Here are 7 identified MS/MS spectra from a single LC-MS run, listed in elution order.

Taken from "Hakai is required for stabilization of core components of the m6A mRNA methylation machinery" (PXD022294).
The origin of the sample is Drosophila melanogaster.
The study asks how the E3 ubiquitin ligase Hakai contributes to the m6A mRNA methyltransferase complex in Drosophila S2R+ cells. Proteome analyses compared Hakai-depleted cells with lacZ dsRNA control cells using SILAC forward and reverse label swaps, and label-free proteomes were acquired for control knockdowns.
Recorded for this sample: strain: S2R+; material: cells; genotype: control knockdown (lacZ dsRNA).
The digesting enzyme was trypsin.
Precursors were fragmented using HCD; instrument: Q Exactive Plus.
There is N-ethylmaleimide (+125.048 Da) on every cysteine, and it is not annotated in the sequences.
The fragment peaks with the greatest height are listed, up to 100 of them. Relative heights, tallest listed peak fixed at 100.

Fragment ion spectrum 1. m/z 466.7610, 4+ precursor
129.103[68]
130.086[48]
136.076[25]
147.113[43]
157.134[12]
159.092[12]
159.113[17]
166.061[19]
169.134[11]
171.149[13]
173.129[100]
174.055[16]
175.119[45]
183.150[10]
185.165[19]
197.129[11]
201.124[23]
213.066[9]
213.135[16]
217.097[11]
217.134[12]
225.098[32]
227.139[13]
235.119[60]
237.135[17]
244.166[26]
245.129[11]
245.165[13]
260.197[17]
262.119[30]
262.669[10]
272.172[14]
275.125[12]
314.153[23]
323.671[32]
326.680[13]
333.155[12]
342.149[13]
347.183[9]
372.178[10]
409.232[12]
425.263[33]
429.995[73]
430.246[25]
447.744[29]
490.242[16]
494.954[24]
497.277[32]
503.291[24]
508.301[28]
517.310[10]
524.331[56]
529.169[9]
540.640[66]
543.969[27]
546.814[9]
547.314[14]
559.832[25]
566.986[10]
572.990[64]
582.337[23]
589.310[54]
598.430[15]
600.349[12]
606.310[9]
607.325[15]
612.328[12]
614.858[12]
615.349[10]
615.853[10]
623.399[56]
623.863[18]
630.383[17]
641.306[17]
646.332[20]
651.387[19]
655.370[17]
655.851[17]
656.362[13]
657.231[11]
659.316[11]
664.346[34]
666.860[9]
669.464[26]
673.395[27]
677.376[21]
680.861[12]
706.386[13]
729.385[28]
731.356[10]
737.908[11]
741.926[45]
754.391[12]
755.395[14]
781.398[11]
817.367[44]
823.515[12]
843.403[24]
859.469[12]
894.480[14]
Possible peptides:
1. FPHHVQIAERLEFLK (confidence 0.99)
Peak identities:
m/z 430.00: y14^4
m/z 129.10: y1-H2O
m/z 540.64: y13^3
m/z 572.99: y14^3
m/z 130.09: y1-NH3
m/z 741.93: y12^2
m/z 147.11: y1
m/z 729.39: b12^2
m/z 673.40: y11^2
m/z 430.25: y14^4 iso1
m/z 559.83: y9^2
m/z 503.29: y8^2
m/z 494.95: y12^3
m/z 623.86: y10^2
m/z 260.20: y2
m/z 614.86: y10-H2O^2
m/z 217.13: a2
m/z 245.13: b2
m/z 615.85: y10-NH3^2 iso1
m/z 615.35: y10-NH3^2
m/z 372.18: int PHH
Apparently also in the isolation window: SHTVFSIVVHIR (3+, m/z 465.60): y1 175.12, b2 225.10, y3 425.26, y4 524.33, y5 623.40, b6 659.32, y7 823.52

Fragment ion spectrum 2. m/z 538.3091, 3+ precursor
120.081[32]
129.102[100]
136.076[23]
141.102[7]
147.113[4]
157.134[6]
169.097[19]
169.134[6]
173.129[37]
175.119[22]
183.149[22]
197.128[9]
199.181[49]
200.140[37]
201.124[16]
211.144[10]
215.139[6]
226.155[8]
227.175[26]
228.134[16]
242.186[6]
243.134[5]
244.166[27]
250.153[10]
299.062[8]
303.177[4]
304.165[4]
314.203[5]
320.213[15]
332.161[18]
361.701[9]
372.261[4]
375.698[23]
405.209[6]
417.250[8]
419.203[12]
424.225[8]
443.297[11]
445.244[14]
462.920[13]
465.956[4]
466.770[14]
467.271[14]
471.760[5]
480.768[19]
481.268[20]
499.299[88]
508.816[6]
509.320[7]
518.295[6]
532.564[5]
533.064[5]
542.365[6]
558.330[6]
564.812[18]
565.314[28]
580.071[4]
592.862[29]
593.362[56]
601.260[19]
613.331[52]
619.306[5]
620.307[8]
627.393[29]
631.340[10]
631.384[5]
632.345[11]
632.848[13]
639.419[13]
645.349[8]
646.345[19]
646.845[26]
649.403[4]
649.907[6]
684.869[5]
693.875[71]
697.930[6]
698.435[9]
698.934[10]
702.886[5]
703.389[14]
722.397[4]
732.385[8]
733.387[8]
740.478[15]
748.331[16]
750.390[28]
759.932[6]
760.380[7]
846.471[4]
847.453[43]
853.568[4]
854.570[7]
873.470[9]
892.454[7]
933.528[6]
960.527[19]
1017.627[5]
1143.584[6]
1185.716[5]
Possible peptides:
1. LLPPNYEFPVAKPK (confidence 0.99)
Peak identities:
m/z 129.10: y1-H2O
m/z 693.88: y12^2
m/z 199.18: a2
m/z 120.08: imm(F)
m/z 244.17: y2
m/z 227.18: b2
m/z 136.08: imm(Y)
m/z 320.21: y6^2
m/z 462.92: y12^3
m/z 639.42: y6
m/z 443.30: y4
m/z 226.16: y2-H2O
m/z 645.35: y11^2
m/z 542.37: y5
m/z 518.30: b5-NH3
m/z 684.87: y12-H2O^2
m/z 372.26: y3
m/z 147.11: y1
Apparently also in the isolation window: RLEVDHPLPAYLIKPVQR (4+, m/z 536.81): y1 175.12, y2 303.18, y4 499.30, b5 613.33, y5 627.39, y6 740.48, b6 750.39, y7 853.57, b8 960.53

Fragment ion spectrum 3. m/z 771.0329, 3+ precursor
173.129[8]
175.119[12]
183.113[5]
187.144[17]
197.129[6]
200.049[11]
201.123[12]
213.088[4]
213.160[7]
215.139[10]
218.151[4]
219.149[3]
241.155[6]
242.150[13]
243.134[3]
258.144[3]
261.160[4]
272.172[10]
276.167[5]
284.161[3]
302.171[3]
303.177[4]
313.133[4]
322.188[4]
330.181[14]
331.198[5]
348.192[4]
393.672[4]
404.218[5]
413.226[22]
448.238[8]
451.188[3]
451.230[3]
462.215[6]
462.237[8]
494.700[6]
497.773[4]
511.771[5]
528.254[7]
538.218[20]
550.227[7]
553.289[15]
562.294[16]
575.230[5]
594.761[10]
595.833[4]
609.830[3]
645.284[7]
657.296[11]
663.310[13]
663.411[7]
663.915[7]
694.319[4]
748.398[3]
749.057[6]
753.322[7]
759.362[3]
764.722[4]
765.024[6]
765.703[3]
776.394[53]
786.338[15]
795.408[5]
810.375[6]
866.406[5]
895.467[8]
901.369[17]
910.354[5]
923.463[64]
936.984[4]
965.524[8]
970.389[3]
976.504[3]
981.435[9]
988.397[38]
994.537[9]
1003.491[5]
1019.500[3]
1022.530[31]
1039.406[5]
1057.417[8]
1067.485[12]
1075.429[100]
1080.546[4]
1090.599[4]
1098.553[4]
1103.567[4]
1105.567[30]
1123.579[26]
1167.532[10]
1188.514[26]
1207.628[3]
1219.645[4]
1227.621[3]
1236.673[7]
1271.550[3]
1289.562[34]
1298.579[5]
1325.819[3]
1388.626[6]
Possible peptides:
1. YRDDILFVTISSDEEDHTR (confidence 0.99)
Peak identities:
m/z 1075.43: y9
m/z 923.46: b7
m/z 776.39: b6
m/z 988.40: y8
m/z 1289.56: y11
m/z 1022.53: b8
m/z 1105.57: b9-H2O
m/z 1123.58: b9
m/z 1188.51: y10
m/z 413.23: y3
m/z 538.22: y9^2
m/z 901.37: y7
m/z 187.14: int TI-CO
m/z 562.29: b9^2
m/z 786.34: y6
m/z 553.29: b9-H2O^2
m/z 330.18: int FVT-H2O
m/z 663.31: b5
m/z 175.12: y1
m/z 201.12: int VT
m/z 657.30: y5
m/z 594.76: y10^2
m/z 215.14: int TI
m/z 994.54: a8
m/z 462.24: b7^2
m/z 895.47: a7
m/z 173.13: int VT-CO
m/z 1057.42: y9-H2O
m/z 645.28: y11^2
m/z 550.23: b4
m/z 528.25: y4
m/z 1236.67: b10
m/z 1388.63: y12
m/z 765.02: precursor-H2O^3
m/z 197.13: int TI-H2O
m/z 494.70: y8^2
m/z 511.77: b8^2
m/z 183.11: int VT-H2O
m/z 276.17: y2
m/z 393.67: y6^2
m/z 261.16: int LF
m/z 1219.65: b10-NH3
m/z 348.19: int FVT
m/z 970.39: y8-H2O
m/z 748.40: a6
m/z 759.36: b6-NH3
m/z 302.17: int TIS
m/z 451.19: y7^2
m/z 609.83: b10-H2O^2
m/z 284.16: int TIS-H2O
m/z 1271.55: y11-H2O

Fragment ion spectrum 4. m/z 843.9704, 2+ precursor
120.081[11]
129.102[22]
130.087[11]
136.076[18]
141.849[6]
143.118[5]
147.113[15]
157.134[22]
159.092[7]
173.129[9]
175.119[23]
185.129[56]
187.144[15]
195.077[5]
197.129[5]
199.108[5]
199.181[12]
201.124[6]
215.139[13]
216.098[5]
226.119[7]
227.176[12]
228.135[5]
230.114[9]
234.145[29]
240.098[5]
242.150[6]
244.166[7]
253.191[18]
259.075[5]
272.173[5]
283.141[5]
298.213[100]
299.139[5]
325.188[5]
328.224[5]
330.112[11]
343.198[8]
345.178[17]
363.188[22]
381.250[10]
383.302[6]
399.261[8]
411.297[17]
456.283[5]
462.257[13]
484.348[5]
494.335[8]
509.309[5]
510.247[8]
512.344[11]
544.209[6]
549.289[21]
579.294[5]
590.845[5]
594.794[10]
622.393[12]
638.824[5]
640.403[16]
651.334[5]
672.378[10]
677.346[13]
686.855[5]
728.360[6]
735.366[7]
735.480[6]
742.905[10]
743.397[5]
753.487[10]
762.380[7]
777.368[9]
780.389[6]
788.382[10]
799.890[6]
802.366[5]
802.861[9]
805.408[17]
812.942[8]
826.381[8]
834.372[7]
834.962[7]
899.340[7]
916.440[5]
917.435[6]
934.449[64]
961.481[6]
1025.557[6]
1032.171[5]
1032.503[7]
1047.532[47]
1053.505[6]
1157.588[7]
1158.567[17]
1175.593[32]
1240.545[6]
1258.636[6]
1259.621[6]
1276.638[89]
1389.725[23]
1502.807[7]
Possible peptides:
1. ALLLTQIEQQSVESK (confidence 0.99)
Peak identities:
m/z 298.21: b3
m/z 1276.64: y11
m/z 934.45: y8
m/z 185.13: b2
m/z 1047.53: y9
m/z 1175.59: y10
m/z 234.15: y2
m/z 1389.73: y12
m/z 363.19: y3
m/z 129.10: y1-H2O
m/z 157.13: a2
m/z 549.29: y5
m/z 805.41: y7
m/z 1158.57: y10-NH3
m/z 411.30: b4
m/z 345.18: y3-H2O
m/z 640.40: b6
m/z 187.14: int LT-CO
m/z 147.11: y1
m/z 215.14: int LT
m/z 677.35: y6
m/z 462.26: y4
m/z 227.18: int LL
m/z 199.18: int LL-CO
m/z 622.39: b6-H2O
m/z 512.34: b5
m/z 130.09: y1-NH3
m/z 788.38: y7-NH3
m/z 753.49: b7
m/z 742.91: y13-H2O^2
m/z 230.11: int TQ
m/z 343.20: int LTQ
m/z 494.34: b5-H2O
m/z 1157.59: y10-H2O
m/z 1502.81: y13
m/z 834.96: precursor-H2O^2
m/z 1259.62: y11-NH3
m/z 1258.64: y11-H2O
m/z 242.15: int QI
m/z 383.30: a4
m/z 735.48: b7-H2O
m/z 456.28: int LLTQ
m/z 916.44: y8-H2O
m/z 216.10: int QS
m/z 638.82: y11^2
m/z 743.40: y13-NH3^2
m/z 686.86: y12-NH3^2
m/z 197.13: int LT-H2O
m/z 579.29: y10-H2O^2
m/z 484.35: a5
m/z 325.19: int LTQ-H2O
m/z 328.22: int LLT

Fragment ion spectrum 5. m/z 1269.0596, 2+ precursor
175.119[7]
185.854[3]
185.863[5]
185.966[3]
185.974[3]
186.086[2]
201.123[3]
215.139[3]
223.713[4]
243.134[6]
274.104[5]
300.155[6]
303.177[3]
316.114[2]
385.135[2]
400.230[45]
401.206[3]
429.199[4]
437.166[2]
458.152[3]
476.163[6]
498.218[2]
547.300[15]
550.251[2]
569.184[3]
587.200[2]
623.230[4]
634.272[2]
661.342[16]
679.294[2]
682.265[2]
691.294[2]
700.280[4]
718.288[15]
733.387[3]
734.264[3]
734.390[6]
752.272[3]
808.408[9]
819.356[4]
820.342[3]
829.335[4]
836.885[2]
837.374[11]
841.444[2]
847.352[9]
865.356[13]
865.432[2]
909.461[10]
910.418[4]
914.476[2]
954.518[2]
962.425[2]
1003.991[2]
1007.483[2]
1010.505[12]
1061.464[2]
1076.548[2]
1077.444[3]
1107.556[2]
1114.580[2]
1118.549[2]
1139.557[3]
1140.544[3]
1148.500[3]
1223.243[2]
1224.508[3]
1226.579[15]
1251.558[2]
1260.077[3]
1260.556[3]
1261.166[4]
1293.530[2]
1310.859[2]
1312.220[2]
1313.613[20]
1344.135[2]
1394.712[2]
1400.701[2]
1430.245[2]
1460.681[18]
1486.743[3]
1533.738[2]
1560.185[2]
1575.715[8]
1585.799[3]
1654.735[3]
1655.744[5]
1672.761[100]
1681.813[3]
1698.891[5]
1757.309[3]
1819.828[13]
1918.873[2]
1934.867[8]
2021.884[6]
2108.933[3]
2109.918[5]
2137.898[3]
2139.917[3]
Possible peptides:
1. LEGESSDFPDFSSETTFNFPGAR (confidence 0.99)
Peak identities:
m/z 1672.76: y15
m/z 400.23: y4
m/z 1313.61: y12
m/z 1460.68: y13
m/z 661.34: y6
m/z 1226.58: y11
m/z 547.30: y5
m/z 718.29: b7
m/z 865.36: b8
m/z 1819.83: y16
m/z 1010.51: y9
m/z 909.46: y8
m/z 808.41: y7
m/z 847.35: b8-H2O
m/z 1934.87: y17
m/z 1575.72: y14
m/z 175.12: y1
m/z 300.16: b3
m/z 2021.88: y18
m/z 243.13: b2
m/z 1655.74: y15-NH3
m/z 274.10: int GES
m/z 910.42: y16^2
m/z 700.28: b7-H2O
m/z 429.20: b4
m/z 215.14: a2
m/z 1077.44: b10
m/z 1224.51: b11
m/z 1139.56: y10
m/z 303.18: y3
m/z 401.21: a4
m/z 2108.93: y19
m/z 1260.56: precursor-NH3^2
m/z 2137.90: b19
m/z 1293.53: b12-H2O
m/z 836.89: y15^2
m/z 498.22: b5-H2O
m/z 437.17: int SSDF
m/z 316.11: int EGE

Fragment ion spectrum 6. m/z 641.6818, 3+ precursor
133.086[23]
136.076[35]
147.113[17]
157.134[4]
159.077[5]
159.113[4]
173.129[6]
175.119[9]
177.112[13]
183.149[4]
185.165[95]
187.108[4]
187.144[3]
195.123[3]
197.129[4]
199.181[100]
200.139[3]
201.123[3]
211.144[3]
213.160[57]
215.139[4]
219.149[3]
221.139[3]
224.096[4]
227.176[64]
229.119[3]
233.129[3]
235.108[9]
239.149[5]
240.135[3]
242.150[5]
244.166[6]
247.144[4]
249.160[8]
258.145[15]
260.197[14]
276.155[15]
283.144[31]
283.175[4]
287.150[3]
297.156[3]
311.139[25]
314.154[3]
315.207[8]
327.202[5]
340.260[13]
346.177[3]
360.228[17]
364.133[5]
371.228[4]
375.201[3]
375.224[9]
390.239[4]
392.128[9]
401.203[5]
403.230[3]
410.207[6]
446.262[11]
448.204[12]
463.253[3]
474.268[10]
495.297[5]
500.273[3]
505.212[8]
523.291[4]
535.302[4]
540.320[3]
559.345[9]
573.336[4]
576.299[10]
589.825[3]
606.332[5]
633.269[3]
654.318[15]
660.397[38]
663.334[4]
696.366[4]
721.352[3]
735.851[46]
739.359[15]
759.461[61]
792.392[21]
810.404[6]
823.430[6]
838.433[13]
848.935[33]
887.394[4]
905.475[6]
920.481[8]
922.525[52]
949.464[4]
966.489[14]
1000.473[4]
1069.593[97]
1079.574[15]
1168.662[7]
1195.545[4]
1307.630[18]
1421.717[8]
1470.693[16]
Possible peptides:
1. IILLYCLQVYKGDEK (confidence 0.99)
Peak identities:
m/z 199.18: a2
m/z 227.18: b2
m/z 735.85: y11^2
m/z 136.08: imm(Y)
m/z 848.94: y13^2
m/z 792.39: y12^2
m/z 1307.63: y10
m/z 147.11: y1
m/z 1470.69: y11
m/z 739.36: y6
m/z 654.32: y10^2
m/z 1079.57: y9
m/z 258.15: y2-H2O
m/z 276.16: y2
m/z 966.49: y8
m/z 838.43: y7
m/z 340.26: b3
m/z 448.20: y4
m/z 576.30: y5
m/z 505.21: int LYC
m/z 905.48: y14^2
m/z 949.46: y8-NH3
m/z 390.24: int LLY
m/z 633.27: int YCLQ
m/z 721.35: y6-H2O

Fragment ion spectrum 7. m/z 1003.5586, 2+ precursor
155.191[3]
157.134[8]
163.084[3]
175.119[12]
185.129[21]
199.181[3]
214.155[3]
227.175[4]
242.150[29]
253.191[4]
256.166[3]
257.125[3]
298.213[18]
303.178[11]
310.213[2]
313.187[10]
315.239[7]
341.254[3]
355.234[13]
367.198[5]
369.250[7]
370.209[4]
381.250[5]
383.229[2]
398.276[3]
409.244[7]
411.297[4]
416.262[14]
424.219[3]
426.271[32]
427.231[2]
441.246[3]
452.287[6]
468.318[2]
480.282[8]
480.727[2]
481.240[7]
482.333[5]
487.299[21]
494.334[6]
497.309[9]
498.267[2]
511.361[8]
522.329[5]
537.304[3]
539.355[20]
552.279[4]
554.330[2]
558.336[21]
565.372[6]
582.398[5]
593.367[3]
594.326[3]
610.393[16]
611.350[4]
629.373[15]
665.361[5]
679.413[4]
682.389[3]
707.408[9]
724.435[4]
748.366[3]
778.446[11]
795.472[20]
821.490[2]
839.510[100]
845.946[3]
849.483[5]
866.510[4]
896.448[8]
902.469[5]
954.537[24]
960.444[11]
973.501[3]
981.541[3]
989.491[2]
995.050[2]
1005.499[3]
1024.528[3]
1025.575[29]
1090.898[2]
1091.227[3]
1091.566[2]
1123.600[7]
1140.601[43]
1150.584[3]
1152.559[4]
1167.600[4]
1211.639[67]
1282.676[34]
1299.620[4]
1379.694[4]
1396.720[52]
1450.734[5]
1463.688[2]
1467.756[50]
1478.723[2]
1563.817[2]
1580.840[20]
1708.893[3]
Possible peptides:
1. ALLQLANAADADPLAAALQR (confidence 0.99)
Peak identities:
m/z 839.51: y8
m/z 1211.64: y12
m/z 1396.72: y14
m/z 1467.76: y15
m/z 1140.60: y11
m/z 1282.68: y13
m/z 426.27: b4
m/z 242.15: int LQ
m/z 1025.58: y10
m/z 954.54: y9
m/z 558.34: y5
m/z 185.13: b2
m/z 487.30: y4
m/z 539.36: b5
m/z 795.47: b8
m/z 1580.84: y16
m/z 298.21: b3
m/z 610.39: b6
m/z 629.37: y6
m/z 416.26: y3
m/z 355.23: int LLQ
m/z 175.12: y1
m/z 303.18: y2
m/z 778.45: b8-NH3
m/z 313.19: int QLA
m/z 707.41: b7-NH3
m/z 511.36: a5
m/z 157.13: a2
m/z 409.24: b4-NH3
m/z 1450.73: y15-NH3
m/z 849.48: b9-NH3
m/z 522.33: b5-NH3
m/z 582.40: a6
m/z 1379.69: y14-NH3
m/z 724.44: b7
m/z 227.18: int LL
m/z 866.51: b9
m/z 370.21: int LANA
m/z 1167.60: b12
m/z 256.17: int LAA
m/z 398.28: a4
m/z 214.16: int LQ-CO
m/z 845.95: y17-H2O^2
m/z 1708.89: y17
m/z 257.13: int ANA
m/z 199.18: int LL-CO
m/z 981.54: b10
m/z 593.37: b6-NH3
m/z 1150.58: b12-NH3
m/z 995.05: precursor-NH3^2
m/z 468.32: int LLQL
m/z 1563.82: y16-NH3
m/z 427.23: int QLAN